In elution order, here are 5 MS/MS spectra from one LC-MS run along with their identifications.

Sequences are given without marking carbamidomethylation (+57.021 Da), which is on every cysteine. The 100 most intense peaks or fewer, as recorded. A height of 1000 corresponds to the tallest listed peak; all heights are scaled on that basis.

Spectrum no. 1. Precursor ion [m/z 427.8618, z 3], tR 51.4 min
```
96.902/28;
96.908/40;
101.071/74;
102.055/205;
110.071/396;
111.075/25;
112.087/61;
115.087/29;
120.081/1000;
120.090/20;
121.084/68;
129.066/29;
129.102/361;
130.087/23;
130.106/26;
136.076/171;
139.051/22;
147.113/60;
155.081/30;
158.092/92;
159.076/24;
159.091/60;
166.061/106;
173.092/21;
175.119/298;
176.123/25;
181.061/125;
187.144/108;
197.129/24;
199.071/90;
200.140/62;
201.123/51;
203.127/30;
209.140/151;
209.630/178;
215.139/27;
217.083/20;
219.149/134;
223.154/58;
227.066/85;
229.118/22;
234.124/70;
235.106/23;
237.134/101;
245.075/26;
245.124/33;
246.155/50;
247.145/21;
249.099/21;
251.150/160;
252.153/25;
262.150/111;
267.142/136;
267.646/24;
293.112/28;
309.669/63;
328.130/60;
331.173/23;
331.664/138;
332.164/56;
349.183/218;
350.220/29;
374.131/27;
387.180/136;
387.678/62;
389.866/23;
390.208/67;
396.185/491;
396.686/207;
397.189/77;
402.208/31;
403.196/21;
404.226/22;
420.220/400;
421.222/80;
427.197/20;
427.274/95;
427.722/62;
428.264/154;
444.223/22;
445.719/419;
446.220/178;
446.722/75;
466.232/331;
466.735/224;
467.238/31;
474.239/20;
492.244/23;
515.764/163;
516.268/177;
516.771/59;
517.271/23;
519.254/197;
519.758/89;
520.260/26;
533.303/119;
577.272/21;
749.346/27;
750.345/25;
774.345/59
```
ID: EDFVEEDRSR - 99%
Explained peaks:
175.119 y1
262.150 y2
209.630 y3^2+
267.142 y4^2+
331.664 y5^2+
396.185 y6^2+
445.719 y7^2+
519.254 y8^2+
245.075 b2
158.092 y1-NH3
245.124 y2-NH3
387.180 y6-H2O^2+
227.066 b2-H2O
374.131 b3-H2O
102.055 a1
217.083 a2
201.123 int VE-CO
219.149 int FV-CO
229.118 int VE
247.145 int FV
112.087 imm(R-NH3)
120.081 imm(F)
121.084 imm(F) iso1
176.123 y1 iso1
267.646 y4^2+ iso1
332.164 y5^2+ iso1
387.678 y6-H2O^2+ iso1
396.686 y6^2+ iso1
397.189 y6^2+ iso2
446.220 y7^2+ iso1
446.722 y7^2+ iso2
519.758 y8^2+ iso1
520.260 y8^2+ iso2

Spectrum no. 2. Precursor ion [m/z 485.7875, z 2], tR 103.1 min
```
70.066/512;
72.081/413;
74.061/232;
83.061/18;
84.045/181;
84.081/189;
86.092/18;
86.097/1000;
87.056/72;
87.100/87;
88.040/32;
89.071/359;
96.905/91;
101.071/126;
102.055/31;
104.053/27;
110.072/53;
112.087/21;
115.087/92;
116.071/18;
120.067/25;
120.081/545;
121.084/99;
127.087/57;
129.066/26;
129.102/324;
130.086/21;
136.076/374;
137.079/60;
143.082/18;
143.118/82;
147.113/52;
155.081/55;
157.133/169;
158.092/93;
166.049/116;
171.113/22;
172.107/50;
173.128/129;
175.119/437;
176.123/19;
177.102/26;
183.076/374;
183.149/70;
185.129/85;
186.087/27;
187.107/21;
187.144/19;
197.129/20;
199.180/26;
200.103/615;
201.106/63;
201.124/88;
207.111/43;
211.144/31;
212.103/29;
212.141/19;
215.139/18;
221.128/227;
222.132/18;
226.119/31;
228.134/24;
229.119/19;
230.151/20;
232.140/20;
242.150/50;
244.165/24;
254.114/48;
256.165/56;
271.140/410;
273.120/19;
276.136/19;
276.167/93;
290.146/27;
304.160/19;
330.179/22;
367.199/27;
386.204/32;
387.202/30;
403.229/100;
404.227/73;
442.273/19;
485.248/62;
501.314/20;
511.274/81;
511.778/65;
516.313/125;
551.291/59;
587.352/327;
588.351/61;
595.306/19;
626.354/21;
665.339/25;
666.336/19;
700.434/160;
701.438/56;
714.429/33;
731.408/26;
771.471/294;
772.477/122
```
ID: AQAIALLDR - 99%
Explained peaks:
175.119 y1
290.146 y2
403.229 y3
516.313 y4
587.352 y5
700.434 y6
771.471 y7
200.103 b2
271.140 b3
158.092 y1-NH3
273.120 y2-NH3
386.204 y3-NH3
183.076 b2-NH3
254.114 b3-NH3
367.199 b4-NH3
172.107 a2
256.165 int AIA
84.045 imm(Q-NH3)
86.097 imm(L/I)
88.040 imm(D)
101.071 imm(Q)
112.087 imm(R-NH3)
87.100 imm(L/I) iso1
176.123 y1 iso1
201.106 b2 iso1
588.351 y5 iso1
701.438 y6 iso1
772.477 y7 iso1

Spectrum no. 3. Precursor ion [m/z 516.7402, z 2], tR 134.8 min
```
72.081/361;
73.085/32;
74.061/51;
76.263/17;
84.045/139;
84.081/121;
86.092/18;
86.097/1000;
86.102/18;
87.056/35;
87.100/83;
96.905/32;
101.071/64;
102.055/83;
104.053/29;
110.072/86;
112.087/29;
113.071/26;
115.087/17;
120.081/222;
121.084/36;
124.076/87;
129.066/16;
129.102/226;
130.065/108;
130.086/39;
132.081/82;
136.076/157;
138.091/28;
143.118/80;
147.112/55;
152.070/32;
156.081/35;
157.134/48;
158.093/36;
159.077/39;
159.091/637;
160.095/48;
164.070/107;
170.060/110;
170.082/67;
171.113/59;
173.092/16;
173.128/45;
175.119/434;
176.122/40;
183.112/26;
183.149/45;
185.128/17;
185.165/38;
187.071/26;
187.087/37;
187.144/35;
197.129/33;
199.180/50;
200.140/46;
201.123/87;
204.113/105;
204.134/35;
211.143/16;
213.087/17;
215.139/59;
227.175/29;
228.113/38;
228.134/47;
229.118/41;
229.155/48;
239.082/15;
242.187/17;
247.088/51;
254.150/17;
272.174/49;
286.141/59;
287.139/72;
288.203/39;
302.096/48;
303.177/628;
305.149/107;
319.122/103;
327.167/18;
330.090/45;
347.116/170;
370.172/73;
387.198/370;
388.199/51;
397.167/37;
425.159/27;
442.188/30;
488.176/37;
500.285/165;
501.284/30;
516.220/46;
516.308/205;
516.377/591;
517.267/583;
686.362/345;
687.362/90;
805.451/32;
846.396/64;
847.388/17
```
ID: WCWIPDR - 99%
Explained peaks:
175.119 y1
387.198 y3
500.285 y4
686.362 y5
846.396 y6
347.116 b2
158.093 y1-NH3
370.172 y3-NH3
319.122 a2
86.097 imm(L/I)
112.087 imm(R-NH3)
159.091 imm(W)
87.100 imm(L/I) iso1
160.095 imm(W) iso1
176.122 y1 iso1
388.199 y3 iso1
501.284 y4 iso1
687.362 y5 iso1

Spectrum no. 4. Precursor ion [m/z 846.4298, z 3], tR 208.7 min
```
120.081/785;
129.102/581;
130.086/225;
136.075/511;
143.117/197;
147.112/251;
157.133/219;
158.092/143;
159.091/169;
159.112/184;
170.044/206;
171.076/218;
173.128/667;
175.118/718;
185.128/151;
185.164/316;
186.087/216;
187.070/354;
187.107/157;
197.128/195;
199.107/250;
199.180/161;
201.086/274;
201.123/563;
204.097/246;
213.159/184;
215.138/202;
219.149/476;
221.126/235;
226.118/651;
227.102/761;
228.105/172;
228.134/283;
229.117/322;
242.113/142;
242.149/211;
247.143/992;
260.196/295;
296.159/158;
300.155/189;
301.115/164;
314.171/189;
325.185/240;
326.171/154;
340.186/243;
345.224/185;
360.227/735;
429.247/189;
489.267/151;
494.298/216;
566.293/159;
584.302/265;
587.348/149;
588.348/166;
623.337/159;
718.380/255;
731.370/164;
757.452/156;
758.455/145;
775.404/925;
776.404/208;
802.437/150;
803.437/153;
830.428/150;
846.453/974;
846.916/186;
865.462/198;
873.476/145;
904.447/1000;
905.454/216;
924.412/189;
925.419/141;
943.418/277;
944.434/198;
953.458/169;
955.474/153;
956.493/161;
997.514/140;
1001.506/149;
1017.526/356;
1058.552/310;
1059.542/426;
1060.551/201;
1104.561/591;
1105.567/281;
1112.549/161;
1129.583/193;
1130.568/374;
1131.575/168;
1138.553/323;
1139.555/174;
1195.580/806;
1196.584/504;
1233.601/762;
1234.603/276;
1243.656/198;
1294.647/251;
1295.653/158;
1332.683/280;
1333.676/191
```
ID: TSAPQVFVDGQLVGGSEELEAYLK - 99%
Explained peaks:
147.112 y1
260.196 y2
494.298 y4
623.337 y5
865.462 y7
1138.553 y10
1195.580 y11
1294.647 y12
584.302 b6
731.370 b7
129.102 y1-H2O
130.086 y1-NH3
1130.568 y21-H2O^2+
171.076 b2-H2O
242.113 b3-H2O
566.293 b6-H2O
296.159 int LEA-H2O
301.115 int DGQ
314.171 int LEA
325.185 int PQV
120.081 imm(F)
136.075 imm(Y)
1139.555 y10 iso1
1196.584 y11 iso1
1295.653 y12 iso1

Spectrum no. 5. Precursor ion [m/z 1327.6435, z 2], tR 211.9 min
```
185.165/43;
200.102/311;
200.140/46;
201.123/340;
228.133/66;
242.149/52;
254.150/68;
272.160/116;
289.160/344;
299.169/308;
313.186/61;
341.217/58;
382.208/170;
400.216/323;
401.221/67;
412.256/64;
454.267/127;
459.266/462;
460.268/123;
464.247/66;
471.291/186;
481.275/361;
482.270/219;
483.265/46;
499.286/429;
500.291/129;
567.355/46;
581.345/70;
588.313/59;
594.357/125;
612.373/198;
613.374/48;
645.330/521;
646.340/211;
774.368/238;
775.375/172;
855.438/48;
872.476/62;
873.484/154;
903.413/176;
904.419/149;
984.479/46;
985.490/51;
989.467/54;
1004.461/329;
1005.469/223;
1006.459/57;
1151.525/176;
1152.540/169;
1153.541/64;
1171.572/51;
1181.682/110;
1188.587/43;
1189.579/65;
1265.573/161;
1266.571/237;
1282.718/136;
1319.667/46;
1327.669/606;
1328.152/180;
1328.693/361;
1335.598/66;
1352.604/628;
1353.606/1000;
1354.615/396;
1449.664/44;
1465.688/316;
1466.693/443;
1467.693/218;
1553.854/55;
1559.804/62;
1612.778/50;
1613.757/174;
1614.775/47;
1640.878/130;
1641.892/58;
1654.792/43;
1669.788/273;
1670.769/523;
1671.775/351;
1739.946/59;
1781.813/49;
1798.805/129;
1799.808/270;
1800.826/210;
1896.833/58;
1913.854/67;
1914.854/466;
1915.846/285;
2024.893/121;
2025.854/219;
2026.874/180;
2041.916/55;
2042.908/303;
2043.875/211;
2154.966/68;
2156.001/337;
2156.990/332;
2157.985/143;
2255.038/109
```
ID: SIAQVLKDEGFISDFTEEGEGINR - 90%
Explained peaks:
289.160 y2
459.266 y4
588.313 y5
645.330 y6
774.368 y7
903.413 y8
1004.461 y9
1151.525 y10
1266.571 y11
1353.606 y12
1466.693 y13
1613.757 y14
1670.769 y15
1799.808 y16
1914.854 y17
2042.908 y18
2156.001 y19
2255.038 y20
201.123 b2
272.160 b3
400.216 b4
499.286 b5
612.373 b6
1335.598 y12-H2O
1449.664 y13-NH3
1781.813 y16-H2O
1896.833 y17-H2O
2024.893 y18-H2O
254.150 b3-H2O
382.208 b4-H2O
481.275 b5-H2O
482.270 b5-NH3
594.357 b6-H2O
471.291 a5
200.102 int AQ
200.140 int QV-CO
228.133 int QV
299.169 int AQV
313.186 int IAQ
341.217 int QVL
412.256 int IAQV
401.221 b4 iso1
460.268 y4 iso1
500.291 b5 iso1
613.374 b6 iso1
775.375 y7 iso1
904.419 y8 iso1
1005.469 y9 iso1
1354.615 y12 iso1
1467.693 y13 iso1
1671.775 y15 iso1
1800.826 y16 iso1
1915.846 y17 iso1
2156.990 y19 iso1
2157.985 y19 iso2

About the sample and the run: Conditions of this sample: organism: cyanobacterial consortium (Candidatus Phormidium alkaliphilum with heterotrophic bacteria); material: cell pellet; treatment: 13C-bicarbonate (2% 13C); setting: stirred photobioreactor, 16:8 h light:dark. The peptides result from digestion with trypsin. Instrument: Q Exactive, HCD.